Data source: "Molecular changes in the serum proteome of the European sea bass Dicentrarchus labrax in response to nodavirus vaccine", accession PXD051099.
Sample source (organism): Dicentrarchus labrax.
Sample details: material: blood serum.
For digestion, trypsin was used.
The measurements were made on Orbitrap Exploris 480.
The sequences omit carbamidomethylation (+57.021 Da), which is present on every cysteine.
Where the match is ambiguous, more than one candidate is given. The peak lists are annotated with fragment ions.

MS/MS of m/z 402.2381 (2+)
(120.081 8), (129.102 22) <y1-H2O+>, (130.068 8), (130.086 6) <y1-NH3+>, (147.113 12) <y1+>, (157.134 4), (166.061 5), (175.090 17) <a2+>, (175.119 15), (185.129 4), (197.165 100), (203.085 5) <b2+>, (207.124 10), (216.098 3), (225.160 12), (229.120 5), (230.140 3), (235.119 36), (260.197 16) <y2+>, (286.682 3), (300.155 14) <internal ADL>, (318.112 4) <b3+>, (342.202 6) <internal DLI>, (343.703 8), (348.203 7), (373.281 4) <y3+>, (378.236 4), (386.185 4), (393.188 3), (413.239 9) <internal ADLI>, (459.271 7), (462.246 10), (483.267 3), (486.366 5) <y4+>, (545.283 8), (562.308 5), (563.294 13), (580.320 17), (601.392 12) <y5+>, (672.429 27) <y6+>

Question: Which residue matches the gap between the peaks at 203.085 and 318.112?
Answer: Spacing 115.027 -> aspartate (D), residue mass 115.027.

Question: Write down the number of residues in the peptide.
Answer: Peptide length = 7 residues.

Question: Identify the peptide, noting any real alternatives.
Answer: MADLILK
Certainty: 99%

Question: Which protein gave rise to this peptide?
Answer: Serotransferrin (A0A8C4EL87), residues 311 to 317 (other genes whose proteins hold it: 6).

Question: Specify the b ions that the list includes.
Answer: b2 and b3.